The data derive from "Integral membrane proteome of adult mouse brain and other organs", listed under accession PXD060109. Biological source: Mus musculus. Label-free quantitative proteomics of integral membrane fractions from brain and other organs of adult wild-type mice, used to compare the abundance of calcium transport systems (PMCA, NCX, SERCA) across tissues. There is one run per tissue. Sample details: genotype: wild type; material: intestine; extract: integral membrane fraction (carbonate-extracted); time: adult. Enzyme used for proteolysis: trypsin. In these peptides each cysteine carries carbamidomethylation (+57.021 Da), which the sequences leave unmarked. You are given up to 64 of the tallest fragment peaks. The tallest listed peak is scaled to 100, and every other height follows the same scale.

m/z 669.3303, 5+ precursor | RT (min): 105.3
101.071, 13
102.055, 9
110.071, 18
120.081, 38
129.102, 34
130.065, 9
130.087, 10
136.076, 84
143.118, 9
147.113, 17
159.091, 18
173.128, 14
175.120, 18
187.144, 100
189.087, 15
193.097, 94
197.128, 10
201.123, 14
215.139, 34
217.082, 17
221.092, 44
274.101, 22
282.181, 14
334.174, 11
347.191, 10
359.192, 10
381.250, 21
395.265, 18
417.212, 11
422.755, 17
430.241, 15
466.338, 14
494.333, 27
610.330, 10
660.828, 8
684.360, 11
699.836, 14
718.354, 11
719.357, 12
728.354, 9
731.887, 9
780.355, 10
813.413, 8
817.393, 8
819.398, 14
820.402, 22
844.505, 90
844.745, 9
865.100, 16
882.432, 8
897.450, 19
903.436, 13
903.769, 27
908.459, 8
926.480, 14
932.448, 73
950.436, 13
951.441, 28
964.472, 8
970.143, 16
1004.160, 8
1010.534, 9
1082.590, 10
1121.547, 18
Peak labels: 102.055 [E immonium] | 110.071 [H immonium] | 129.102 [y(1)-H2O] | 130.087 [y(1)-NH3] | 136.076 [Y immonium] | 147.113 [y(1)] | 159.091 [W immonium] | 193.097 [a(2)] | 221.092 [b(2)] | 334.174 [b(3)] | 347.191 [y(3)] | 417.212 [b(4)-H2O] | 610.330 [y(11)++] | 684.360 [y(6)] | 731.887 [y(13)++] | 813.413 [y(7)] | 819.398 [b(8)-H2O] | 865.100 [y(23)+++] | 882.432 [y(15)++] | 903.436 [y(24)+++] | 903.769 [y(24)+++ 13C] | 926.480 [y(8)] | 932.448 [y(25)+++] | 970.143 [y(26)+++] | 1082.590 [y(10)]
ID: GYLTLSDSGDRVSVEWDKDHGVLESHLAEK
Certainty: near certain
Formula: C145H224N40O51; Calculated monoisotopic mass: 3341.6164 Da; Precursor error: -0.4 ppm; Bonds covered: 15 of 29; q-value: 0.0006; Order not shown by the fragments: G1-Y2, S8-E15, W16-D17, K18-D19, G21-V22, S25-L27, A28-E29